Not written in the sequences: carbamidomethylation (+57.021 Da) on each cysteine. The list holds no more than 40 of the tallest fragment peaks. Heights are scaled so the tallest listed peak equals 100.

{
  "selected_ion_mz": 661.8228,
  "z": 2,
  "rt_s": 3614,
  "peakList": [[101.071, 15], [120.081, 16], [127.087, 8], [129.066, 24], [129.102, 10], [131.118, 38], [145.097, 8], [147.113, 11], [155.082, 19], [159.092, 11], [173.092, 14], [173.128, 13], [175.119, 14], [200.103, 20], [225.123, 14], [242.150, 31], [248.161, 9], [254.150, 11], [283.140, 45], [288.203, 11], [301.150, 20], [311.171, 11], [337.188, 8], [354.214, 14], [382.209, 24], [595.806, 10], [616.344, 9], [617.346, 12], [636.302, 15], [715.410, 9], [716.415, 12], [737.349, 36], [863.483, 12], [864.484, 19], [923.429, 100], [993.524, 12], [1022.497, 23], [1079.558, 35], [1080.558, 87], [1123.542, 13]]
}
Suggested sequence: GAATVWTCDLTK
Confidence in the match: very high
Molecular formula: C57H91N15O19S
Monoisotopic mass: 1321.6336 Da
Error: -2.0 ppm
Matched intensity: 51%
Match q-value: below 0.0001
Order not fixed by the main ion series: G1-A2, C8-L10
Annotation: a2 101.071, b2 129.066, y1-H2O 129.102, int AT-CO 145.097, y1 147.113, int AT-H2O 155.082, Imm-W 159.092, int AT 173.092, b3 200.103, y2 248.161, b4-H2O 283.140, b4 301.150, b5-H2O 382.209, y5 636.302, y6 737.349, y7 923.429, y8 1022.497, y9 1123.542

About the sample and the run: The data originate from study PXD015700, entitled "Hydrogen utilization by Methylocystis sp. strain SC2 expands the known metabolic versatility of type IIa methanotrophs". Sample: Methylocystis hydrogenophila. Experimental condition: strain: SC2; material: cells. Cleavage enzyme: trypsin. The peptides were measured on Q Exactive.